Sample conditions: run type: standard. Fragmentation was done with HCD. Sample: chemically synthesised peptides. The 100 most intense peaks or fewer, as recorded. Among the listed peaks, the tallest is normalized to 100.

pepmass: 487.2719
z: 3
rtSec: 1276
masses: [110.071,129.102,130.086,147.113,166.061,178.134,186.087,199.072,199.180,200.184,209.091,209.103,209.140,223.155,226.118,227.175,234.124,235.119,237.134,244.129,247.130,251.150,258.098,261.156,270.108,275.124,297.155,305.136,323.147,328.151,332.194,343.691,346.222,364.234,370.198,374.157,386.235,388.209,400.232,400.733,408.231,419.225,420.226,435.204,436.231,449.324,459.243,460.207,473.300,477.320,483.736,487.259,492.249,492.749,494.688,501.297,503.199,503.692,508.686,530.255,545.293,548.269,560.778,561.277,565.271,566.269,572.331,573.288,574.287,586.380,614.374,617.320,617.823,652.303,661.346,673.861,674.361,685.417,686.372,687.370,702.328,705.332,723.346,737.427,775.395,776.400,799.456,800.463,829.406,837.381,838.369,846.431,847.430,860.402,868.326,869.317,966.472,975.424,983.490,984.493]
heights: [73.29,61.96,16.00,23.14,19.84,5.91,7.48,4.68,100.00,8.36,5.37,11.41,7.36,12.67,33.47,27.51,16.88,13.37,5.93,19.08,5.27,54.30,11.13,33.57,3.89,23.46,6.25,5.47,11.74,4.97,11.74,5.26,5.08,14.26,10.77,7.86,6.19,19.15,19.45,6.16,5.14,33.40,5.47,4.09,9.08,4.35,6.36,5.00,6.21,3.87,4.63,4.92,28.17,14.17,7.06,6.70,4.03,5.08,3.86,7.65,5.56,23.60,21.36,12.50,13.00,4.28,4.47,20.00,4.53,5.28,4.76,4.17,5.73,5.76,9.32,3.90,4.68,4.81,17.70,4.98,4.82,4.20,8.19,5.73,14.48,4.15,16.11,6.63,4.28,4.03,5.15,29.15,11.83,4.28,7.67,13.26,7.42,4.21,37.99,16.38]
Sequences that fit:
#1 LLLHHANIESANK (0.99)
Precursor mass error: -0.3 ppm
Cleavages seen: 12 of 12
Fragment assignments:
110.071: imm H
129.102: y1-H2O
130.086: y1-NH3
147.113: y1
186.087: AN internal
199.180: a2
200.184: a2 isotope
209.103: HA internal
223.155: LH-CO internal
227.175: b2
244.129: y2-NH3
247.130: HH-CO internal
251.150: LH internal
261.156: y2
275.124: HH internal
323.147: HAN internal
332.194: y3
364.234: LLH internal
388.209: LHH internal
400.232: b7++
400.733: b7++ isotope
419.225: y4
420.226: y4 isotope
436.231: HANI internal
449.324: a4
459.243: LHHA internal
460.207: HHAN internal
477.320: b4
483.736: y9-NH3++
492.249: y9++
492.749: y9++ isotope
530.255: y5-H2O
548.269: y5
560.778: y10++
561.277: y10++ isotope
586.380: a5
614.374: b5
617.320: y11++
617.823: y11++ isotope
661.346: y6
673.861: y12++
674.361: y12++ isotope
685.417: b6
775.395: y7
776.400: y7 isotope
799.456: b7
800.463: b7 isotope
829.406: y8-NH3
846.431: y8
847.430: y8 isotope
966.472: y9-NH3
983.490: y9
984.493: y9 isotope